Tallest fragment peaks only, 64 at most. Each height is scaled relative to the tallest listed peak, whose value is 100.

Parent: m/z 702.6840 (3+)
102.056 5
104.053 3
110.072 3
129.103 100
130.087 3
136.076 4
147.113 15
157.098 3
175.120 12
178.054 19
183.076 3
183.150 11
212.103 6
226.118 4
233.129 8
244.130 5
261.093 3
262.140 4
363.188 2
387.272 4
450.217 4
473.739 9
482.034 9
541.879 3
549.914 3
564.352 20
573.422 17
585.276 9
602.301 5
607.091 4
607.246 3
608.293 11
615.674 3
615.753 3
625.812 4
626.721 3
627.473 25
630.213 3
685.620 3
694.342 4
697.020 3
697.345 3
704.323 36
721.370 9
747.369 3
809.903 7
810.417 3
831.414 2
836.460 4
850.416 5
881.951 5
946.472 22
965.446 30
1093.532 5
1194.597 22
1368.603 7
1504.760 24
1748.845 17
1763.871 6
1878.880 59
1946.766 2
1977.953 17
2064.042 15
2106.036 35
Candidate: KVMENPNVTKDELSASTDK (confidence 0.99)
Modified residues: none; Calculated mass: 2105.0310 Da; Error: -0.4 ppm; Taxon: Trypanosoma brucei; Precursor neutral mass: 2105.030 Da; Stretches of unproven order: M3-E4, P6-V8, S14-A15
Marked peaks: {"y1 +K": 147.113, "y2 +D": 262.140, "y3 +T": 363.188, "y4 +S": 450.217, "y6 +SA": 608.293, "y7 +L": 721.370, "y8 +E": 850.416, "y9 +D": 965.446, "y10 +K": 1093.532, "y11 +T": 1194.597, "y14 +PNV": 1504.760, "y15²⁺ +N": 809.903, "y17 +ME": 1878.880, "y18 +V": 1977.953, "b5": 602.301, "y1-H2O": 129.103, "y1-NH3": 130.087, "y2-H2O": 244.130, "b5-NH3": 585.276, "p-NH3³⁺": 697.020, "p": 2106.036, "Imm-E": 102.056, "Imm-M": 104.053}

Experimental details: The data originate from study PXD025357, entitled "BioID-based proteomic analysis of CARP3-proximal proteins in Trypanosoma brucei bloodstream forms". Sample from Trypanosoma brucei. Sample details: material: cells; time: bloodstream form. The sample was digested using trypsin. Measured on Q Exactive. Peaks come from MaxQuant's processed lists, in which most multiply charged fragments are given as 1+.